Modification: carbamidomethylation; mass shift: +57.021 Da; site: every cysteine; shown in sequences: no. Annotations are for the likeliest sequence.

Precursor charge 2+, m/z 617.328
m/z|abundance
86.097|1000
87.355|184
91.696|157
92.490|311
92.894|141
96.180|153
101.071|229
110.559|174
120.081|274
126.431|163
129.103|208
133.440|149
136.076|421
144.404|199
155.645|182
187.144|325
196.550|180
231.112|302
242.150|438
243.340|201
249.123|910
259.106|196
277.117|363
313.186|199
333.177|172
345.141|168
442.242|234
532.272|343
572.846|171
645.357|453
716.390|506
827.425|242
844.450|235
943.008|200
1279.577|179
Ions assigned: 333.177 is y3; 532.272 is y5; 645.357 is y6; 716.390 is y7; 844.450 is y8; 277.117 is b2; 129.103 is y1-H2O; 827.425 is y8-NH3; 259.106 is b2-H2O; 249.123 is a2; 242.150 is int(IQ); 313.186 is int(IQA); 86.097 is imm L/I; 101.071 is imm Q; 120.081 is imm F
Peptide: EFIQALAQGEK (99%)
PTMs: none
Chemical formula: C55H88N14O18
Calculated mass: 1232.6401 Da
Explained intensity: 58%
Protein match: Serine hydroxymethyltransferase (SHMT1, A0A671WIA5)
Position in protein: 448-458
Organism: Sparus aurata
Neutral mass: 1232.641 Da
Order taken from the database: E1-F2, A7-Q8, G9-K11

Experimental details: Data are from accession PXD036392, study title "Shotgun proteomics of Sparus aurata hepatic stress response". The sample analysed here came from Sparus aurata. Protease for the digest: trypsin. Measurements were performed with Q Exactive as the instrument.